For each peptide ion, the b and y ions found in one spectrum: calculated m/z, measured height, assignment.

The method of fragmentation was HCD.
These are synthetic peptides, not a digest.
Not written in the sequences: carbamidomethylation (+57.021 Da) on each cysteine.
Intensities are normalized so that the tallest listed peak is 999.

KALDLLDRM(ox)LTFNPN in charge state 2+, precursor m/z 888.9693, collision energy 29
133.0608 50 y1
200.1394 50 b2
230.1135 999 y2
313.2234 80 b3
344.1565 250 y3
428.2504 130 b4
491.2249 40 y4
541.3344 60 b5
592.2725 40 y5
593.3367 40 b10^2+
643.8605 150 b11^2+
654.4185 30 b6
717.3947 180 b12^2+
769.4454 50 b7
774.4161 989 b13^2+
822.9425 100 b14^2+
1008.4931 40 y8
1072.5819 50 b9
1123.5200 50 y9
1185.6660 120 b10
1236.6041 70 y10
1433.7821 100 b12
1547.8251 80 b13

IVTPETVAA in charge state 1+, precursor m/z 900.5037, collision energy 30
161.0921 70 y2
213.1598 290 b2
314.2074 140 b3
361.2082 90 y4
540.3028 400 b5
587.3035 999 y6
641.3505 250 b6
688.3512 220 y7
740.4189 170 b7
811.4560 90 b8

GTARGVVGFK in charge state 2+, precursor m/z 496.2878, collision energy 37
147.1128 629 y1
159.0764 30 b2
294.1812 210 y2
351.2027 210 y3
386.2146 100 b4
417.2532 20 y8^2+
423.2350 10 b9^2+
443.2361 60 b5
450.2711 70 y4
467.7771 10 y9^2+
542.3045 260 b6
606.3610 60 y6
641.3729 240 b7
698.3944 999 b8
833.4992 30 y8
845.4628 250 b9

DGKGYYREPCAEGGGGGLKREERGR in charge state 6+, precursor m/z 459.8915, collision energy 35
175.1190 60 y1
194.6244 40 y3^2+
232.1404 30 y2
259.1457 250 y4^2+
301.1506 20 b3
323.6670 10 y5^2+
323.8190 10 b8^3+
358.1721 30 b4
367.5476 40 y9^3+
386.5548 110 y10^3+
401.7176 10 y6^2+
405.5619 250 y11^3+
420.7036 30 b7^2+
424.5691 370 y12^3+
443.5762 999 y13^3+
465.7650 20 y7^2+
485.2249 180 b8^2+
486.5904 100 y14^3+
510.2695 30 y15^3+
521.2354 30 b5
533.7513 100 b9^2+
550.8178 20 y9^2+
579.3286 30 y10^2+
607.8392 50 y11^2+
613.7666 100 b10^2+
649.2852 40 b11^2+
664.8607 60 y13^2+
969.4424 20 b8

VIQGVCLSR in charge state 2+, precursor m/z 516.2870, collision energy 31
175.1190 50 y1
213.1598 260 b2
262.1510 150 y2
268.1365 60 y4^2+
317.6707 20 y5^2+
341.2183 70 b3
375.2350 140 y3
398.2398 40 b4
410.2107 110 y7^2+
466.7527 40 y8^2+
535.2657 290 y4
634.3341 100 y5
691.3556 859 y6
819.4141 999 y7
932.4982 40 y8

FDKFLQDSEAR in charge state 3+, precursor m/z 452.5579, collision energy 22
175.1190 30 y1
231.6190 60 y4^2+
246.1561 240 y2
263.1026 150 b2
289.1324 50 y5^2+
326.1787 40 b5^2+
353.1617 100 y6^2+
375.1987 210 y3
390.2080 190 b6^2+
391.1976 80 b3
409.7038 20 y7^2+
447.7214 190 b7^2+
462.2307 450 y4
491.2375 30 b8^2+
538.2660 140 b4
547.2855 440 y9^2+
577.2576 999 y5
604.7990 919 y10^2+
651.3501 180 b5
705.3162 140 y6
779.4086 30 b6
818.4003 30 y7
894.4356 30 b7
965.4687 40 y8

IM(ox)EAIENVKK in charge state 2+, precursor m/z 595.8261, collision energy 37
147.1128 999 y1
261.1267 490 b2
275.2078 380 y2
374.2762 140 y3
390.1693 210 b3
461.2065 160 b4
488.3191 320 y4
617.3617 370 y5
730.4457 320 y6
801.4828 490 y7
930.5255 709 y8

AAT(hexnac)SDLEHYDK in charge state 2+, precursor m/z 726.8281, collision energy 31
143.0815 280 b2
147.1128 110 y1
425.2031 140 y3
503.7274 140 y8^2+
562.2620 999 y4
691.3046 310 y5
804.3887 420 y6
919.4156 360 y7
1006.4476 529 y8